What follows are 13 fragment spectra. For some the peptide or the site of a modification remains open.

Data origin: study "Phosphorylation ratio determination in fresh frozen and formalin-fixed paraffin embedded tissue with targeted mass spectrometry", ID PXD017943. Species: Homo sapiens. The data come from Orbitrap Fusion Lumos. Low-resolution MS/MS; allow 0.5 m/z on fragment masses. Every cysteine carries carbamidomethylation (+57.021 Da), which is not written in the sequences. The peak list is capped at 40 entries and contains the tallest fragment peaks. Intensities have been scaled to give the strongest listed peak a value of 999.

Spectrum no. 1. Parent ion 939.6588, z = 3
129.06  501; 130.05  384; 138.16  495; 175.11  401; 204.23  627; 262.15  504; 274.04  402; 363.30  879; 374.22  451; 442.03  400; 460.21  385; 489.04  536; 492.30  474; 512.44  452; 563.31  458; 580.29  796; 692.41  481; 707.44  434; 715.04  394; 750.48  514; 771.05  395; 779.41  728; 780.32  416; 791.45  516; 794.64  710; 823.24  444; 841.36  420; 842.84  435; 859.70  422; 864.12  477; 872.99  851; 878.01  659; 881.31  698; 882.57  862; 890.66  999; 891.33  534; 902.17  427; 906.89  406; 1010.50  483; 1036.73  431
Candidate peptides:
  KDESSCSSEEDEEDDS(+79.97)ESEAETDK | medium
  KDESSCSS(+79.97)EEDEEDDSESEAETDK | very low
  KDESSCS(+79.97)SEEDEEDDSESEAETDK | very low
  KDESSCSSEEDEEDDSES(+79.97)EAETDK | very low
Interpreted peaks for the leading candidate: 262.15 [y2], 363.30 [y3], 460.21 [b4], 492.30 [y4], 563.31 [y5], 692.41 [y6], 707.44 [b6], 779.41 [y7], 780.32 [y7 isotope], 881.31 [b8], 1010.50 [b9]

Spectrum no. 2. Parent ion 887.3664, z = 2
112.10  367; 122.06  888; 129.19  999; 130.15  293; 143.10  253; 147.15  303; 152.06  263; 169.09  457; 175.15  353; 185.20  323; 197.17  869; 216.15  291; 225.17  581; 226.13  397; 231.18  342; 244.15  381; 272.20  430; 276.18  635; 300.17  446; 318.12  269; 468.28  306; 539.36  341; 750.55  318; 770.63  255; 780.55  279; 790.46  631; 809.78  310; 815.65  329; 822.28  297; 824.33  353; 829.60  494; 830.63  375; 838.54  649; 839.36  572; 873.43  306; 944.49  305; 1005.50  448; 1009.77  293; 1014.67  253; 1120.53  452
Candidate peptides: not identified

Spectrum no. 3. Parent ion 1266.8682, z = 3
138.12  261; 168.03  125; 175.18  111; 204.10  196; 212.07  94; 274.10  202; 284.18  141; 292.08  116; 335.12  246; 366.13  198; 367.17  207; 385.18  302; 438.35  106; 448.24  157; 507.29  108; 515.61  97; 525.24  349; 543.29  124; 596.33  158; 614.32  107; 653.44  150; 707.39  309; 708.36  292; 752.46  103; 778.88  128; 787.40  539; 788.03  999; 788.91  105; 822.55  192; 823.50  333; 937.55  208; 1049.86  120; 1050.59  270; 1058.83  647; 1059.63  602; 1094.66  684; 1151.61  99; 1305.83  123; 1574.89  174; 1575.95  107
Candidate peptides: no confident match

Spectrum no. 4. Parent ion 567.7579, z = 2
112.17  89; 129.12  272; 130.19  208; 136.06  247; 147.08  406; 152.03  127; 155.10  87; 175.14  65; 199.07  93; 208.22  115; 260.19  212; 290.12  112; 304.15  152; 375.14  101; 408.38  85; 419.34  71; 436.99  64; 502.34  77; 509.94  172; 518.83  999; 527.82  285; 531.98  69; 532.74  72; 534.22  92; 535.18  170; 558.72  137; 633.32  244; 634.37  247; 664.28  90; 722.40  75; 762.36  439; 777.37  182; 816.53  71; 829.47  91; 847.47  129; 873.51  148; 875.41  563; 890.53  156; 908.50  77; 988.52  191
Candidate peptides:
  CVLQMY(+79.97)IK | fairly high
Precursor error: -0.2 ppm
Interpreted peaks: 129.12 [y1-H2O], 147.08 [y1], 260.19 [b2 or y2], 558.72 [p-H2O++], 634.37 [y4], 762.36 [y5], 875.41 [y6], 988.52 [b7]

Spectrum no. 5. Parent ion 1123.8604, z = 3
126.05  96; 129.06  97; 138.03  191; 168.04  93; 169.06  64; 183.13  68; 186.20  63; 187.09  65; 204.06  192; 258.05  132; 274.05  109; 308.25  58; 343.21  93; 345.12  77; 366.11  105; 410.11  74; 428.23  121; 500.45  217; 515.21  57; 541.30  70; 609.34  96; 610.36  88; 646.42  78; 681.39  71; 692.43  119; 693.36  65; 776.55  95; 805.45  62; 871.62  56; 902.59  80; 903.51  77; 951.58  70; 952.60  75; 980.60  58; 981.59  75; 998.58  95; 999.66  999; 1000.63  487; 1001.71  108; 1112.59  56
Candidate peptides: unknown

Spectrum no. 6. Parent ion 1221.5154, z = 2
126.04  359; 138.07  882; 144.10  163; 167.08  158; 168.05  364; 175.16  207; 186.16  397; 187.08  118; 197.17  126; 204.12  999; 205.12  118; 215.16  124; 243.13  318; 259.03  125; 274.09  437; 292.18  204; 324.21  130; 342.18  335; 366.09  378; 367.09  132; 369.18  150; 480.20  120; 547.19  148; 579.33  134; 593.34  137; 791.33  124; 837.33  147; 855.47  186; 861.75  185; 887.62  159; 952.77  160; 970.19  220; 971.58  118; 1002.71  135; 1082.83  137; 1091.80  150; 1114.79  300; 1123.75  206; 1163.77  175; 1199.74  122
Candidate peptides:
  ELVLS(+79.97)S(+79.97)PEDLTQDFEEM(+15.99)KR | medium
  ELVLS(+79.97)SPEDLT(+79.97)QDFEEM(+15.99)KR | very low
Interpreted peaks for the leading candidate: 175.16 [y1], 215.16 [a2], 243.13 [b2], 324.21 [b3-H2O], 342.18 [b3], 579.33 [y4], 837.33 [y6-H2O], 855.47 [y6]

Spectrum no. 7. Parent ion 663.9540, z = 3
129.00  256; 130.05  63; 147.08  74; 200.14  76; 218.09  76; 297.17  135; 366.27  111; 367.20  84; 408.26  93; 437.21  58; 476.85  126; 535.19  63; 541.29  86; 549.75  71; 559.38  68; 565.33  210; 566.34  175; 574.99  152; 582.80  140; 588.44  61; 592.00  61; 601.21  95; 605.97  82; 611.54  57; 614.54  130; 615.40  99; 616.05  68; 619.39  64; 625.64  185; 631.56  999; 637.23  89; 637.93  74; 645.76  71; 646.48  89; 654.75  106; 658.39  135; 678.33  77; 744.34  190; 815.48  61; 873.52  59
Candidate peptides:
  SSSRPCS(+79.97)PVHHHEGHAK | fairly high
Precursor error: -1.2 ppm
Interpreted peaks: 129.00 [y1-H2O], 200.14 [y2-H2O], 218.09 [y2], 408.26 [y7++], 476.85 [y8++], 541.29 [y5], 574.99 [y10++], 582.80 [b16-H3PO4+++], 588.44 [b10++], 605.97 [y15+++], 631.56 [p-H3PO4+++], 678.33 [y6], 744.34 [b7-H3PO4], 815.48 [y7], 873.52 [b16-H3PO4++]

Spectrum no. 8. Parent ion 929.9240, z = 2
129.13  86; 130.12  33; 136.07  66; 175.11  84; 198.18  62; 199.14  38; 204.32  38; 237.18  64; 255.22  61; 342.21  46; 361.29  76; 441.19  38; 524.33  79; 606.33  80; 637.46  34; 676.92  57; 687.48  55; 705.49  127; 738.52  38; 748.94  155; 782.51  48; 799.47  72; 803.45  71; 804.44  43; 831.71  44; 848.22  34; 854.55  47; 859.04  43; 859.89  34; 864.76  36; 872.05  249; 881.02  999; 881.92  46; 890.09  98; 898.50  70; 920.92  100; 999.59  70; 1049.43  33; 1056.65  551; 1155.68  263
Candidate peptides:
  YTSGS(+79.97)KVGTCTLYSVR | medium
  YTS(+79.97)GSKVGTCTLYSVR | very low
Interpreted peaks for the leading candidate: 175.11 [y1], 237.18 [a2], 361.29 [y3], 524.33 [y4], 606.33 [b6-H3PO4], 637.46 [y5], 676.92 [y12-H3PO4++], 705.49 [b7-H3PO4 or y13-H3PO4++], 738.52 [y6], 748.94 [y14-H3PO4++], 799.47 [y15-H3PO4++], 803.45 [b7], 804.44 [b7 isotope], 881.02 [p-H3PO4++], 898.50 [y7], 920.92 [p-H2O++], 999.59 [y8], 1056.65 [y9], 1155.68 [y10]

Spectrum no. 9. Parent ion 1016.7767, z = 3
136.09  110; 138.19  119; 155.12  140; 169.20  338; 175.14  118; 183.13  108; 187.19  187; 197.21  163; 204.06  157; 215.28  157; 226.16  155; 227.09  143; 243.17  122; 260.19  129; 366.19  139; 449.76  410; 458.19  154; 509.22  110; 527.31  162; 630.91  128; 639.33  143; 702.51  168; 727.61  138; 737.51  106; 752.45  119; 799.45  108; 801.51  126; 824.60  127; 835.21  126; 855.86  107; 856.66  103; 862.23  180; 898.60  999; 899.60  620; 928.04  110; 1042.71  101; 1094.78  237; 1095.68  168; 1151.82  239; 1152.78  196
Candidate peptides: unknown

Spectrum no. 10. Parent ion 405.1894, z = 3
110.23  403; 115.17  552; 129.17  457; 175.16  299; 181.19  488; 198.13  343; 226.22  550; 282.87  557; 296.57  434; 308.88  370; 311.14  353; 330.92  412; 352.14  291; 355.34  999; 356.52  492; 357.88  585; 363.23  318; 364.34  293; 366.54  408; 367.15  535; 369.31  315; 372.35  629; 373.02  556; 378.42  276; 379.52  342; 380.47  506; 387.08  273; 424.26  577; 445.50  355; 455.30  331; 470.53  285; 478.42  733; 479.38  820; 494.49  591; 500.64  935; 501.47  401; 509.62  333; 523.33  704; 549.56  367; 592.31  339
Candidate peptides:
  QSRKCT(+79.97)TPR | low
  QS(+79.97)RKCTTPR | very low
  QSRKCTT(+79.97)PR | very low
Interpreted peaks for the leading candidate: 175.16 [y1], 330.92 [b5++], 357.88 [y5++], 372.35 [b3 or b6-H3PO4++], 373.02 [p-H3PO4+++]

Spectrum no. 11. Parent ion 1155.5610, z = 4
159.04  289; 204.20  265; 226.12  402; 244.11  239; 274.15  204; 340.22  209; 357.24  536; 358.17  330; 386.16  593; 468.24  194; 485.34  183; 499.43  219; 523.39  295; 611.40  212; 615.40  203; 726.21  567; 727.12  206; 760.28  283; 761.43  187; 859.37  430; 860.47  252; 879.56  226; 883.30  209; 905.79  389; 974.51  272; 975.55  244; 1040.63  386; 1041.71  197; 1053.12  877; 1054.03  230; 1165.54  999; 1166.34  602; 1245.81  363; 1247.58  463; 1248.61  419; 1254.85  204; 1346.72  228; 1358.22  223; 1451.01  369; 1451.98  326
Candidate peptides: no reliable match

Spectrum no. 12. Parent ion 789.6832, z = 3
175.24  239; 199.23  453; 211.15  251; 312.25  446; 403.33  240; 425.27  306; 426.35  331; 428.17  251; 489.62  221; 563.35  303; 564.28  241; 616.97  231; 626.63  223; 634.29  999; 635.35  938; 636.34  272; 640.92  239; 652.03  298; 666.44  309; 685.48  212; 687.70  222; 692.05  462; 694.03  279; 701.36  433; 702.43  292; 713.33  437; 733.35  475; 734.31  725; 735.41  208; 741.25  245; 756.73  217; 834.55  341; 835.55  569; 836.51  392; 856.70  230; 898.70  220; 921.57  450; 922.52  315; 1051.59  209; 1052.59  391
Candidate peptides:
  TPLLSSLS(+79.97)ATS(+79.97)NNSTVACIDR | very low
  TPLLSS(+79.97)LSATS(+79.97)NNSTVACIDR | very low
  TPLLSSLSAT(+79.97)S(+79.97)NNSTVACIDR | very low
  TPLLSS(+79.97)LS(+79.97)ATSNNSTVACIDR | very low
Interpreted peaks for the leading candidate: 175.24 [y1], 199.23 [b2], 312.25 [b3], 403.33 [y3], 425.27 [b4], 563.35 [y4], 634.29 [y5], 733.35 [y6], 834.55 [y7], 921.57 [y8], 922.52 [y8 isotope], 1051.59 [b10]

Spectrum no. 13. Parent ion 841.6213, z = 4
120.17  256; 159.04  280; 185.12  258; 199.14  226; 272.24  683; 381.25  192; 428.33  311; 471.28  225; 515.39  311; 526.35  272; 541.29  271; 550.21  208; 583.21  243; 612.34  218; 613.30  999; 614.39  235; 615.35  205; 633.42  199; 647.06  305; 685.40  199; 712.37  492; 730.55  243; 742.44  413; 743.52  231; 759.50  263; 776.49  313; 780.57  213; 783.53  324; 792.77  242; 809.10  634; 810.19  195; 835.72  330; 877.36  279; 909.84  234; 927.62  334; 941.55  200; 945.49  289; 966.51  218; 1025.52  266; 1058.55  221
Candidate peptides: not identified